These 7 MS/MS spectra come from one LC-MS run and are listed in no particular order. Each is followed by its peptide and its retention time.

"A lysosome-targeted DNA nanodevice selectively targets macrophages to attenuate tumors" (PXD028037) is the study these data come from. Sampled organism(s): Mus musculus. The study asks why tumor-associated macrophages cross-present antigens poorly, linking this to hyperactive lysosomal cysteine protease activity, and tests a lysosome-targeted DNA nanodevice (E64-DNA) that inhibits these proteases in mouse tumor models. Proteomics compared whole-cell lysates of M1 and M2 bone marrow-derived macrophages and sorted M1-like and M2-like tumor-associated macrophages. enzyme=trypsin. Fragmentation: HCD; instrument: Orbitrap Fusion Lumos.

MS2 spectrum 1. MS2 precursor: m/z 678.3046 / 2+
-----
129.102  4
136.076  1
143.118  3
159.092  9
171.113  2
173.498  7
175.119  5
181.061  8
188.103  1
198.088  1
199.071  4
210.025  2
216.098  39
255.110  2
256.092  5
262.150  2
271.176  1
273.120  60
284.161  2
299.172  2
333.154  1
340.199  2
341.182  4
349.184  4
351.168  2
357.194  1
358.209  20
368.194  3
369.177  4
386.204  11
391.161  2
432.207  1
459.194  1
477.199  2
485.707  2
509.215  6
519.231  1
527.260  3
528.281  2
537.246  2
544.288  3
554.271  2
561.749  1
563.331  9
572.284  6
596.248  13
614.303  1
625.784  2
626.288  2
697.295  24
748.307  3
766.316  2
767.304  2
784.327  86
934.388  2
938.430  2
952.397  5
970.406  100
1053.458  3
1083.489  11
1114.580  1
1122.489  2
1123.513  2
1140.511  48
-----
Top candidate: SQGLWSTSC[+57.0215]SSR
Confidence: 99%
Also possible: n/a
Annotated peaks: 143.118 is int. GL-CO, 159.092 is imm. W, 171.113 is int. GL, 175.119 is y1, 188.103 is a2, 198.088 is b2-H2O, 199.071 is b2-NH3, 216.098 is b2, 255.110 is b3-H2O, 256.092 is b3-NH3, 262.150 is y2, 273.120 is b3, 299.172 is int. QGL, 349.184 is y3, 357.194 is int. GLW, 358.209 is a4, 368.194 is b4-H2O, 369.177 is b4-NH3, 386.204 is b4, 477.199 is y8-NH3++, 485.707 is y8++, 509.215 is y4, 544.288 is a5, 554.271 is b5-H2O, 561.749 is y10-H2O++, 572.284 is b5, 596.248 is y5, 625.784 is y11-H2O++, 626.288 is y11-H2O++ isotope, 697.295 is y6, 766.316 is y7-H2O, 767.304 is y7-NH3, 784.327 is y7, 952.397 is y8-H2O, 970.406 is y8, 1083.489 is y9, 1140.511 is y10
tR = 59.4 min

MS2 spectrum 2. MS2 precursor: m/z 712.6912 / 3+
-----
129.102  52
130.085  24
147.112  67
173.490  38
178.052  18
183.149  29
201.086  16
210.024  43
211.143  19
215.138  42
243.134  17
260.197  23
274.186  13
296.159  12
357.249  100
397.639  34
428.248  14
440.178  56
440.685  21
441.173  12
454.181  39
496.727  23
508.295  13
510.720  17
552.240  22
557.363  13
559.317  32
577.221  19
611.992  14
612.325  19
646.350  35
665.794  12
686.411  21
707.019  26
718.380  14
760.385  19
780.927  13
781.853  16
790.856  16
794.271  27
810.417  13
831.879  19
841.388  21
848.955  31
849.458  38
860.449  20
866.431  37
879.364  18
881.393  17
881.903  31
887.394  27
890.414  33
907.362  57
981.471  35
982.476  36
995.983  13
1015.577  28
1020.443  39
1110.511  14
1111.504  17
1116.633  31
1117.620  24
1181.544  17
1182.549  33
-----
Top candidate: [+42.0106]-MEHHC[+57.0215]GLITSNKETVPLK
Confidence: 99%
Also possible: n/a
Annotated peaks: 129.102 is y1-H2O, 130.085 is y1-NH3, 147.112 is y1, 183.149 is int. PL-CO, 211.143 is int. PL, 215.138 is int. IT, 260.197 is y2, 357.249 is y3, 397.639 is b6++, 454.181 is b7++, 508.295 is y9++, 510.720 is b8++, 552.240 is b9-H2O++, 557.363 is y5, 577.221 is b4, 611.992 is y16+++, 612.325 is y16+++ isotope, 686.411 is y6, 707.019 is prec-NH3+++, 781.853 is b13-NH3++, 794.271 is b6, 831.879 is b14-H2O++, 848.955 is y15++, 849.458 is y15++ isotope, 879.364 is a7, 881.393 is b15-H2O++, 881.903 is b15-NH3++, 890.414 is b15++, 907.362 is b7, 1015.577 is y9, 1020.443 is b8, 1116.633 is y10
Probably mixed in: ELAEDGYSGVEVR, charge 2, m/z 712.34; its peaks: 243.134 is b2, 274.186 is y2, 559.317 is y5, 646.350 is y6, 866.431 is y8, 981.471 is y9, 1110.511 is y10, 1181.544 is y11
tR = 74.3 min

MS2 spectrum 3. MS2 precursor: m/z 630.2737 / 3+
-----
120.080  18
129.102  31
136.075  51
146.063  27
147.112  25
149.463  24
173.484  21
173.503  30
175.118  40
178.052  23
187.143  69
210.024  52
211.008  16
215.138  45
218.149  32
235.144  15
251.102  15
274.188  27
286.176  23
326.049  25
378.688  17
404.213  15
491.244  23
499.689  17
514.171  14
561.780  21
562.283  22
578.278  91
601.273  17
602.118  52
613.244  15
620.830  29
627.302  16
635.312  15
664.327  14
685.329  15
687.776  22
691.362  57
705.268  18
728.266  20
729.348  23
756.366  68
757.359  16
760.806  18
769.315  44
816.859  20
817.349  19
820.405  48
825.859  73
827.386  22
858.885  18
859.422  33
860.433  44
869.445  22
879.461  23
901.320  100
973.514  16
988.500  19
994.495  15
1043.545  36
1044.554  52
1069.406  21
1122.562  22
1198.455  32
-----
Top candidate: [+42.0106]-MDVC[+57.0215]HTDPAELSSGEAK
Confidence: 99%
Also possible: n/a
Annotated peaks: 129.102 is y1-H2O, 146.063 is a1, 147.112 is y1, 218.149 is y2, 404.213 is y4, 491.244 is y5, 499.689 is b8++, 514.171 is int. C[+57.0215]HTD, 578.278 is y6, 691.362 is y7, 820.405 is y8, 901.320 is b7, 988.500 is y10, 1069.406 is b9, 1198.455 is b10
tR = 88.2 min

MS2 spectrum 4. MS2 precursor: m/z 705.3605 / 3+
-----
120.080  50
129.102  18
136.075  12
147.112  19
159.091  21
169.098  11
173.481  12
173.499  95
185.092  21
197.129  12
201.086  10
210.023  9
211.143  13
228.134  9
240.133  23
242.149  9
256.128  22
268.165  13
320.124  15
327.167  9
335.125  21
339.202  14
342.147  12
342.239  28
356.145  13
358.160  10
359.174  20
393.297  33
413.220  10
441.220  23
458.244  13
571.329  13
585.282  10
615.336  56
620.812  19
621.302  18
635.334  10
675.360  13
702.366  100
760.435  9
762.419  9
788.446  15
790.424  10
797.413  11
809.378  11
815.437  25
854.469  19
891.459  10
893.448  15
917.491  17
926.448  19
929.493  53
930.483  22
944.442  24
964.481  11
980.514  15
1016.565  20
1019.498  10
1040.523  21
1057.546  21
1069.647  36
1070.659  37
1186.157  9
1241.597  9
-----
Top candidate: QMVVLEDELQNISPEELK
Confidence: 99%
Also possible: n/a
Annotated peaks: 129.102 is y1-H2O, 147.112 is y1, 342.147 is b3-NH3, 356.145 is int. PEE, 358.160 is int. LED, 359.174 is b3, 441.220 is b4-NH3, 458.244 is b4, 571.329 is b5, 615.336 is y5, 702.366 is y6, 815.437 is y7, 929.493 is y8, 944.442 is b8, 1040.523 is y9-NH3, 1057.546 is y9
tR = 152.7 min

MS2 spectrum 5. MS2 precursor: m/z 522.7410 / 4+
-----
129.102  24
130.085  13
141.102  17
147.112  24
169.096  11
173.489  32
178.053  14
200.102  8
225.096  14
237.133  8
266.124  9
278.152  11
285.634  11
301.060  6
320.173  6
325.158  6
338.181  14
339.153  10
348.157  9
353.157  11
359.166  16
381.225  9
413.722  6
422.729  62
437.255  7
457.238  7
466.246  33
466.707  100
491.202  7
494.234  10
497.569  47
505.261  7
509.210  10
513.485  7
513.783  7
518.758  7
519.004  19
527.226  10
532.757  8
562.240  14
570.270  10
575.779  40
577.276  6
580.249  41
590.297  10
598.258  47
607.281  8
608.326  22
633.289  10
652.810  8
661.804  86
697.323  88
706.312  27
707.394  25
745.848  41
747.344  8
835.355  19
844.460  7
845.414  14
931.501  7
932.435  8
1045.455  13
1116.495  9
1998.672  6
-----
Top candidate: GAHSSSAPAGDSSTREPSGAMK
Confidence: 99%
Also possible: n/a
Annotated peaks: 129.102 is y1-H2O, 130.085 is y1-NH3, 141.102 is int. AP-CO, 147.112 is y1, 169.096 is int. AP, 225.096 is int. HS, 266.124 is b3, 278.152 is y2, 339.153 is b8-H2O++, 348.157 is b8++, 353.157 is b4, 497.569 is y15+++, 509.210 is b6-H2O, 527.226 is b6, 575.779 is y11++, 580.249 is b7-H2O, 590.297 is y6, 598.258 is b7, 633.289 is y12++, 661.804 is y13++, 697.323 is y14++, 745.848 is y15++
tR = 20.6 min

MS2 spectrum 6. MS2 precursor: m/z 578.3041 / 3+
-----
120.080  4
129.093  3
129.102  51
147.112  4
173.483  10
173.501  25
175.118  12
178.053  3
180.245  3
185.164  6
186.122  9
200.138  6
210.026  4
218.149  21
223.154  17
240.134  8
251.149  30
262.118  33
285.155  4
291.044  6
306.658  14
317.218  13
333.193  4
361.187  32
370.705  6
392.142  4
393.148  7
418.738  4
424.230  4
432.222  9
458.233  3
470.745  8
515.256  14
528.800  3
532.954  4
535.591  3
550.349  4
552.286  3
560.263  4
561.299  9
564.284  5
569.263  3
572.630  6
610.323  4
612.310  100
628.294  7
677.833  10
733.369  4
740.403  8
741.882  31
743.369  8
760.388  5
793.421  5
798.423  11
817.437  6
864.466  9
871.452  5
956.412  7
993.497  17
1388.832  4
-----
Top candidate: HLKVEADAEKPGPADR
Confidence: 99%
Also possible: n/a
Annotated peaks: 175.118 is y1, 223.154 is a2, 251.149 is b2, 306.658 is y6++, 361.187 is y3, 370.705 is y7++, 458.233 is y4, 470.745 is y9++, 515.256 is y5, 561.299 is b10++, 572.630 is prec-NH3+++, 612.310 is y6, 628.294 is y12++, 677.833 is y13++, 733.369 is y14-NH3++, 740.403 is y7, 741.882 is y14++, 793.421 is b7, 798.423 is y15++, 864.466 is b8, 993.497 is b9
tR = 27.9 min

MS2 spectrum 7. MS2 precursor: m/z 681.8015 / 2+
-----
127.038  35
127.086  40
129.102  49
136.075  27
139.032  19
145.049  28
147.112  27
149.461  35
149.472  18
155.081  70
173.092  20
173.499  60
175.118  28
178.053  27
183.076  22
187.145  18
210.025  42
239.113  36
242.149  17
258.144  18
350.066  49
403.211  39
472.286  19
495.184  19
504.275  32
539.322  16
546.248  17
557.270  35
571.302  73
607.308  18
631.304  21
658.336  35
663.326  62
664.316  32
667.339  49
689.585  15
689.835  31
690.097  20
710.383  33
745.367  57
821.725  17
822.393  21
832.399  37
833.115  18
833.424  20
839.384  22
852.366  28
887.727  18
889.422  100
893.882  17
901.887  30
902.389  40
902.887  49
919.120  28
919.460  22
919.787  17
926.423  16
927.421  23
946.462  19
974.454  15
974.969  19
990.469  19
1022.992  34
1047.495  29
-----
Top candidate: EADGTGSSSPAPMR
Confidence: 99%
Also possible: n/a
Annotated peaks: 173.092 is a2, 175.118 is y1, 183.076 is b2-H2O, 403.211 is y3, 571.302 is y5, 658.336 is y6, 745.367 is y7, 832.399 is y8, 889.422 is y9, 990.469 is y10, 1047.495 is y11
tR = 31.0 min